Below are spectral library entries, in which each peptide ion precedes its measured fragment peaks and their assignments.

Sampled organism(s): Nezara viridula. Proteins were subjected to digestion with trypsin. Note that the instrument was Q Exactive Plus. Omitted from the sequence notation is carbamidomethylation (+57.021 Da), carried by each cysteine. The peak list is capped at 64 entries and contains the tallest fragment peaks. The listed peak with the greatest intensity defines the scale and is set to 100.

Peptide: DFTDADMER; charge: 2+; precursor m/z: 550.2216
84.045 4 E-H2O immonium
84.081 4
86.097 26
87.056 4
88.040 16 a1
97.394 4
102.055 3 E immonium
110.071 4
120.081 26 F immonium
129.102 12
130.086 4
136.076 3
147.113 12
159.091 12
171.076 3
173.810 2
175.086 7
175.119 15 y1
187.144 3
195.087 5
199.071 8 internal-TD-H2O
199.107 3
216.097 18
217.081 7 internal-TD
226.082 8
235.107 100 a2
244.092 16
244.164 3
263.102 18 b2
298.141 3
317.217 3
364.150 4 b3
369.212 2
430.172 7
435.201 21 y3
483.698 3 y8-H2O(2+)
532.209 7
541.213 7 precursor-H2O(2+)
543.313 40
621.265 28 y5
653.365 3
654.346 12
671.364 3
736.292 32 y6
793.306 3
837.340 58 y7
857.457 17
996.476 7
Match probability: 0.99